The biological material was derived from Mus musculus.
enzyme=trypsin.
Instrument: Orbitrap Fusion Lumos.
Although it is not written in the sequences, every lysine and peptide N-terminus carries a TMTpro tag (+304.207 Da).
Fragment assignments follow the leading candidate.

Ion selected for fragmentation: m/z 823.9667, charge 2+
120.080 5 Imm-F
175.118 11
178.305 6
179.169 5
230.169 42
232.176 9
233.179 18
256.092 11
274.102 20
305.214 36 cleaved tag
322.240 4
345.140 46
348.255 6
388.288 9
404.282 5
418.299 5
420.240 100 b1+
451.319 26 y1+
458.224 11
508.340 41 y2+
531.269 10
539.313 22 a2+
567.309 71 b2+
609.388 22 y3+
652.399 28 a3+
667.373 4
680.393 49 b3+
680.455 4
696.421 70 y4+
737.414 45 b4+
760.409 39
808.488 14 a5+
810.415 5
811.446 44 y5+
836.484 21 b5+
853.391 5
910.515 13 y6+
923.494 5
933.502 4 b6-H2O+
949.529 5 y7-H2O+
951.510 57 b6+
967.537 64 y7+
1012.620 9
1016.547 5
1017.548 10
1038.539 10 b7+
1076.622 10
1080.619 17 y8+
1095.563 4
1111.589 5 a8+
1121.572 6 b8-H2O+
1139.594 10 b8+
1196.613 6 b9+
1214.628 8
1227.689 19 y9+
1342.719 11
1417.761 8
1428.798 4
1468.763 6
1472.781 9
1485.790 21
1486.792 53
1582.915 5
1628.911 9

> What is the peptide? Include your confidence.
DFIGVDSTGK, probability 99%

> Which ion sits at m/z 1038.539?
The peak at m/z 1038.539 is assigned to b7+, which represents the first 7 residues (DFIGVDS), charge 1+.

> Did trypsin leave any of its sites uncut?
There are none.

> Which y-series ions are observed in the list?
y1, y2, y3, y4, y5, y6, y7, y8 and y9.

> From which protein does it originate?
Translation initiation factor eIF2B subunit gamma (Eif2b3, B1AUN2), residues 156 to 165.